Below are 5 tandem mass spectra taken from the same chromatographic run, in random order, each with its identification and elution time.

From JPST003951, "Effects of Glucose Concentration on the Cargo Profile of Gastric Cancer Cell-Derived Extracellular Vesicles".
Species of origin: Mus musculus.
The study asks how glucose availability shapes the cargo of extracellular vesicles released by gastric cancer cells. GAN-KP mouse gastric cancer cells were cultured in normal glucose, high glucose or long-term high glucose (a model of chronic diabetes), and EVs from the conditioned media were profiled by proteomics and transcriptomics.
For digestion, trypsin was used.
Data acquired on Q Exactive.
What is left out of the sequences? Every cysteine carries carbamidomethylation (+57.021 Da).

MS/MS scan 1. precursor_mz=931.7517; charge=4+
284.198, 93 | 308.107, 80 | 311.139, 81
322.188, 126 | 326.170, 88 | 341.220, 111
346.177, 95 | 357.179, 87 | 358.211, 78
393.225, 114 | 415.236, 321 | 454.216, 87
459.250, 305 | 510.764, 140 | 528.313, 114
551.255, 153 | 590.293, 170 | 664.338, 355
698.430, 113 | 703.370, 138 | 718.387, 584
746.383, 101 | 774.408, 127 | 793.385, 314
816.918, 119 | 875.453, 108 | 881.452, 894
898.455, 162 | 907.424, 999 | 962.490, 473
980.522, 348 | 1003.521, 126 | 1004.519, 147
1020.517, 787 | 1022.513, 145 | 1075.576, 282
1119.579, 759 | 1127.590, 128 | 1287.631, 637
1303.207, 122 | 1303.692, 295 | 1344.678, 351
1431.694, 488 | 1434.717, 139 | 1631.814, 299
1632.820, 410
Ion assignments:
y3 +HFR 459.250
y4 +M 590.293
y5 +L 703.370
y6 +A 774.408
y7 +T 875.453
y8 +S 962.490
y9 +L 1075.576
y11 +PD 1287.631
y12 +G 1344.678
y13 +S 1431.694
y15 +SL 1631.814
y24²⁺ 1303.207
b3 +AHL 322.188
b5 +ND 551.255
b6 +L 664.338
b7 +E 793.385
b8 +N 907.424
b8²⁺ 454.216
b9 +I 1020.517
b9²⁺ 510.764
b10 +V 1119.579
int LGI 284.198
int PDL 326.170
int LGIG 341.220
int LEN 357.179
int PFL 358.211
int PFLG 415.236
y15 isotope 1632.820
Sequences that fit:
#1 AHLNDLENIVPFLGIGLLYSLSGPDLSTALMHFR - 0.99
tR = 95.0 min

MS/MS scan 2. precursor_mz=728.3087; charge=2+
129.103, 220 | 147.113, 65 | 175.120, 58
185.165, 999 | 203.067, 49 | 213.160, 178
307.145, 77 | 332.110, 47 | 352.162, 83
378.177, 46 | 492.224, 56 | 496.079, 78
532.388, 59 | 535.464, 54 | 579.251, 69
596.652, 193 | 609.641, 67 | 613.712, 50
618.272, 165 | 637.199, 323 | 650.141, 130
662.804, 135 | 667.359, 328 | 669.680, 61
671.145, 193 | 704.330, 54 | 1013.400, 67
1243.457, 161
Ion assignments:
y1 +K 147.113
y2 +C 307.145
y3 +A 378.177
y4 +N 492.224
y5 +S 579.251
y9 1013.400
y11 +DD 1243.457
b2 +LV 213.160
y1-H2O 129.103
y11-NH3²⁺ 613.712
a2 185.165
int DDT 332.110
Sequences that fit:
#1 LVDDTDAM[Oxidation]SNACK - 0.99
tR = 8.2 min

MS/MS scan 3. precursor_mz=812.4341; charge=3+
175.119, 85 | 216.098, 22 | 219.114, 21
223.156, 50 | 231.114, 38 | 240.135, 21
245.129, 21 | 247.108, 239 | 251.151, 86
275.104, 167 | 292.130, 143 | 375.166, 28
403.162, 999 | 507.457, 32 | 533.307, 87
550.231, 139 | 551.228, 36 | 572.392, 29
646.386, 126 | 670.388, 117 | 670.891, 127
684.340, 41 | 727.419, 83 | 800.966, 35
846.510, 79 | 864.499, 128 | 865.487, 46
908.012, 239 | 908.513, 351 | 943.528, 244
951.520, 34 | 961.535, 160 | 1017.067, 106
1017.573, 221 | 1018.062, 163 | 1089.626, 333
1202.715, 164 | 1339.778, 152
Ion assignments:
y1 +R 175.119
y5 533.307
y6 +L 646.386
y8 +TV 846.510
y9 +D 961.535
y10 +K 1089.626
y11 +I 1202.715
y12 +H 1339.778
y12²⁺ 670.388
y16²⁺ 864.499
y17²⁺ +S 908.012
y18²⁺ +A 943.528
y19²⁺ +F 1017.067
b2 +[Gln->pyro-Glu]-QY 275.104
b3 +Q 403.162
b4 +F 550.231
a2 247.108
a3 375.166
int ASG 216.098
int FA 219.114
int LH-CO 223.156
int LH 251.151
int YQ 292.130
y12²⁺ isotope 670.891
y17²⁺ isotope 908.513
y19²⁺ isotope 1017.573
Sequences that fit:
#1 [Gln->pyro-Glu]-QYQFASGAFLHIKDTVLSALSR - 0.99
tR = 78.9 min

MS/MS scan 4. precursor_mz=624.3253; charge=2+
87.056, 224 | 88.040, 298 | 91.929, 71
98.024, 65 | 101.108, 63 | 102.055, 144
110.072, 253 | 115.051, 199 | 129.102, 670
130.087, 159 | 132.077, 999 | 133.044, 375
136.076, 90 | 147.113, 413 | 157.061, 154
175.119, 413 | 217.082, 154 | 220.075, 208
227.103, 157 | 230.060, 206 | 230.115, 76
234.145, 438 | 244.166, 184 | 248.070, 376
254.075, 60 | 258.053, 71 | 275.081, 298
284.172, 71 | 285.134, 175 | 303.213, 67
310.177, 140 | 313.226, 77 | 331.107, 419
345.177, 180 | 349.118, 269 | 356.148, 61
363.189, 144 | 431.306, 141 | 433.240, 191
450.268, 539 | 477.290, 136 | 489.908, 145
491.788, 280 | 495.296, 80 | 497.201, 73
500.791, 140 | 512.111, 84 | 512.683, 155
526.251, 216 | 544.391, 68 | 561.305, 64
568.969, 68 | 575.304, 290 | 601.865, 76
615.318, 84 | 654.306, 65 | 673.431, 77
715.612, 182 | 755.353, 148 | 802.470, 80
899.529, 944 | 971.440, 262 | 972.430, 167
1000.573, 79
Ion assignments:
y1 +R 175.119
y2 +K 303.213
y3 +K 431.306
y4 +I 544.391
y5 +E 673.431
y6 +E 802.470
y7 +P 899.529
y7²⁺ 450.268
y8 +T 1000.573
y8²⁺ 500.791
b2 +CS 248.070
b3 +T 349.118
y8-H2O²⁺ 491.788
b2-H2O 230.060
b3-H2O 331.107
a1 133.044
a2 220.075
parent-H2O²⁺ 615.318
imm K 101.108
imm E 102.055
Sequences that fit:
#1 CSTPEEIKKR - 0.99
tR = 5.9 min

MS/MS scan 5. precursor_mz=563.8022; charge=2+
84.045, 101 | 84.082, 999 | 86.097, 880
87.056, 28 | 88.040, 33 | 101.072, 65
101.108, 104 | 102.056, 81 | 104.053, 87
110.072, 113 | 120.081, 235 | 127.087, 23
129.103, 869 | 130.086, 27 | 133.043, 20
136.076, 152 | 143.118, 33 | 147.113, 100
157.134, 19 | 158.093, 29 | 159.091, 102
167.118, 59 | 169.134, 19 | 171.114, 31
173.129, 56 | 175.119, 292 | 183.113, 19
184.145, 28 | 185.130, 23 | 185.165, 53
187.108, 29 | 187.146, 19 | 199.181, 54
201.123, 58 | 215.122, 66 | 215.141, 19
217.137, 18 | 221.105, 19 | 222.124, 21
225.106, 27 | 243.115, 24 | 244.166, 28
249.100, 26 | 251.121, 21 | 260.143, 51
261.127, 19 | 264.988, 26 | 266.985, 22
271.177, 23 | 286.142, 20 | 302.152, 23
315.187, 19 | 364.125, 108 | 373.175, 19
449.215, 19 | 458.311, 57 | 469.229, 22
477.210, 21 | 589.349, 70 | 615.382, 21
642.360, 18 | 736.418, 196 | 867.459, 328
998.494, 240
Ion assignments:
y1 +R 175.119
y4 +GLI 458.311
y5 +M 589.349
y6 +F 736.418
y7 +M 867.459
y8 +M 998.494
b2 +KM 260.143
y1-NH3 158.093
y2-NH3 271.177
b2-NH3 243.115
b3-H2O 373.175
a1 101.108
int GL-CO 143.118
int GL 171.114
int MGL 302.152
imm K-NH3 84.082
imm L/I 86.097
imm M 104.053
imm F 120.081
Sequences that fit:
#1 KMMFMGLIR - 0.99
tR = 42.9 min